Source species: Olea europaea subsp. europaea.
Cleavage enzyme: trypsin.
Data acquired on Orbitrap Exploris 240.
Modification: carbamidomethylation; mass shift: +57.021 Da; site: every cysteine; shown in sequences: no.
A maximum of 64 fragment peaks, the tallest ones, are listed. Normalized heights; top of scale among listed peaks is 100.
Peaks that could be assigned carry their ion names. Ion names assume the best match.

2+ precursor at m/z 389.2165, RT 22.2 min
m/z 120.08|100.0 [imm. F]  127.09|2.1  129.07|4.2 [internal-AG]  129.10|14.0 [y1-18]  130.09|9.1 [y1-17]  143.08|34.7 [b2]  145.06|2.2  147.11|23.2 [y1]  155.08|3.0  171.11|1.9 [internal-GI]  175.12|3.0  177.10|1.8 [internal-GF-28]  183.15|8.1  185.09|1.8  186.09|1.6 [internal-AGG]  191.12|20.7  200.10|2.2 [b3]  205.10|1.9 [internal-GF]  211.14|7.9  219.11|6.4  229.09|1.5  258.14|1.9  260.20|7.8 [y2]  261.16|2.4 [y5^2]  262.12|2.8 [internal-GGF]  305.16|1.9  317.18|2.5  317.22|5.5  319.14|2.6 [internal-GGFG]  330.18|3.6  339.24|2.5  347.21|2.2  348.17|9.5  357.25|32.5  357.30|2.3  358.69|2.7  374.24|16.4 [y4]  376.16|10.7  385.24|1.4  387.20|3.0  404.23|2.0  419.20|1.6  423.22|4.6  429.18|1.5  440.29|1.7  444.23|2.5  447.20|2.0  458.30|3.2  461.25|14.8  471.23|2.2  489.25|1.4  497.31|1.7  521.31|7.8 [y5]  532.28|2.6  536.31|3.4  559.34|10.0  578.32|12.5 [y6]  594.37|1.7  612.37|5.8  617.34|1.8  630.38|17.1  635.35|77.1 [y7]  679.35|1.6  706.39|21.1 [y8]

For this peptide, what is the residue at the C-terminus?
Lysine, symbol K.

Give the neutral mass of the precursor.
Using (m/z − 1.00728) × 2, the mass is 776.418 Da.

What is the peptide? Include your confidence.
AAGGFGGIK
Confidence: near certain, 99%

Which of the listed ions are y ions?
y1, y2, y4, y5, y6, y7 and y8.

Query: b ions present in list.
b2 and b3.

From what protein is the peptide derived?
L-ascorbate oxidase homolog (OLEA9_A064167, A0A8S0QN07), residues 132 to 140 (not unique: other genes encoding it, 1).

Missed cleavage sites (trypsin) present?
No missed cleavages.